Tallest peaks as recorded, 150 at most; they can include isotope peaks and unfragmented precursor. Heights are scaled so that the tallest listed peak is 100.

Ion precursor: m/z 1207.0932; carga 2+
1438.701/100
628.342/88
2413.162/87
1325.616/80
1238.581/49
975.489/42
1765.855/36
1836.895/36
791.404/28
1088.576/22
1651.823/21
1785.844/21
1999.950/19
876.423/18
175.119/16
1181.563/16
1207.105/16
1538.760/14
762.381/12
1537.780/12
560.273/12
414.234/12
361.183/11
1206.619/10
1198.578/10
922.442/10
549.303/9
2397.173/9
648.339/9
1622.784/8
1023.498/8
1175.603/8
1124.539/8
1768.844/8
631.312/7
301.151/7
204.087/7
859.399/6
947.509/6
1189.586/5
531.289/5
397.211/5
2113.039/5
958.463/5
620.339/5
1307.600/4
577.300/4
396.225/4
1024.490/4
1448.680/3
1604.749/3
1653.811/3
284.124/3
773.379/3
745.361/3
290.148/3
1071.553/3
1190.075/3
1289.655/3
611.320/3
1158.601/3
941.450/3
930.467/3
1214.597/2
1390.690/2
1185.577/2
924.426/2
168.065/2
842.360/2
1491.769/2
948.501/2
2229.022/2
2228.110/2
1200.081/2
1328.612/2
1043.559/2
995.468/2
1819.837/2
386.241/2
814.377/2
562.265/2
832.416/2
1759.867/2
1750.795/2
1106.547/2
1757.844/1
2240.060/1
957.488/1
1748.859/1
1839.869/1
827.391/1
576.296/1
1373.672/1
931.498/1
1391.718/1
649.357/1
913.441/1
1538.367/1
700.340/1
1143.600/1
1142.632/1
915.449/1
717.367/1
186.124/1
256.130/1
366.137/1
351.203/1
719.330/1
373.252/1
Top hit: K(+57.02)DLYANNVLSGGTTMYPGIADR
Confidence: low, 45%
Competing matches: (+57.02)-KDLYANNVLSGGTTMYPGIADR (low, 45%)
Marked peaks (best match): 175.119 y1 | 284.124 b2-NH3 | 290.148 y2 | 301.151 b2 | 361.183 y3 | 386.241 a3 | 396.225 b3-H2O | 397.211 b3-NH3 | 414.234 b3 | 531.289 y5 | 549.303 a4 | 560.273 b4-NH3 | 577.300 b4 | 611.320 y6-NH3 | 620.339 a5 | 628.342 y6 | 631.312 b5-NH3 | 648.339 b5 | 745.361 b6-NH3 | 762.381 b6 | 791.404 y7 | 859.399 b7-NH3 | 876.423 b7 | 922.442 y8 | 957.488 b8-H2O | 958.463 b8-NH3 | 975.489 b8 | 1023.498 y9 | 1071.553 b9-NH3 | 1088.576 b9 | 1124.539 y10 | 1175.603 b10 | 1181.563 y11 | 1198.578 precursor-NH3++ | 1238.581 y12 | 1289.655 b12 | 1307.600 y13-H2O | 1325.616 y13 | 1373.672 b13-NH3 | 1390.690 b13 | 1438.701 y14 | 1537.780 y15 | 1622.784 b15 | 1651.823 y16 | 1757.844 a16 | 1765.855 y17 | 1768.844 b16-NH3 | 1785.844 b16 | 1836.895 y18 | 1999.950 y19 | 2113.039 y20

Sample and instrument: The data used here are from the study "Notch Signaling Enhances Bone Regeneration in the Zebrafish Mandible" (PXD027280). The sample was prepared from Danio rerio. The study asks how Notch signaling affects bone regeneration after mandibular injury in zebrafish, using pharmacological Notch inhibition and conditional transgenic Notch stimulation. Proteomics of the regenerating mandible tissue was used to examine how Notch shapes the metabolic landscape of the callus. Experimental condition: material: regenerating mandible tissue. Peptides were produced with trypsin as the protease. Mass spectrometer used: Q Exactive HF. Note that fragments of known charge are reported as if singly charged.